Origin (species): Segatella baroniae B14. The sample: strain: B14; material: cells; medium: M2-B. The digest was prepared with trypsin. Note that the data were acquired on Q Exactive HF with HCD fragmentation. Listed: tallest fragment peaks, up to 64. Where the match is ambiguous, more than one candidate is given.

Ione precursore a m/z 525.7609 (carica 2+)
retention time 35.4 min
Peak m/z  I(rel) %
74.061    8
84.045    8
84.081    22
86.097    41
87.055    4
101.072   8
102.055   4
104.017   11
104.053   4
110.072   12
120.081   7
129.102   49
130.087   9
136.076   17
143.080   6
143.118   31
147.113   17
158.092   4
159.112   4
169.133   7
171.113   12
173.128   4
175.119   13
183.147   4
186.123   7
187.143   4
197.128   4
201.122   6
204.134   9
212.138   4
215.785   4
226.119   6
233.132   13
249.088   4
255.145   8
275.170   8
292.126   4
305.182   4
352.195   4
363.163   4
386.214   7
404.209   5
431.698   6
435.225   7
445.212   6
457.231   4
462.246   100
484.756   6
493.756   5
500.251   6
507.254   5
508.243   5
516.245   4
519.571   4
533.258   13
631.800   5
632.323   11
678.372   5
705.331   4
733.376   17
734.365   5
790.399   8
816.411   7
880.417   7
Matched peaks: 147.113 = y1 +K, 204.134 = y2 +G, 275.170 = y3 +A, 404.209 = y4 +E, 533.258 = y5 +E, 632.323 = y6 +V, 733.376 = y7 +T, 880.417 = y8 +M[+15.9949], 171.113 = b2 +GL, 129.102 = y1-H2O, 130.087 = y1-NH3, 186.123 = y2-H2O, 816.411 = y8-CH4SO, 431.698 = y8-H2O^2, 500.251 = b5-H2O, 143.118 = a2, 74.061 = T immonium, 84.045 = E-H2O immonium, 84.081 = K-NH3 immonium, 86.097 = L/I immonium, 102.055 = E immonium, 104.053 = M immonium
Likeliest peptide: GLM[+15.9949]TVEEAGK
Probability correct: 99%
Lower-ranked matches: none
Modifications: oxidation on M3 | Elemental formula: C43H75N11O17S | Calculated mass: 1049.5063 Da | Bonds covered: 8 of 9 | Precursor neutral mass: 1049.507 Da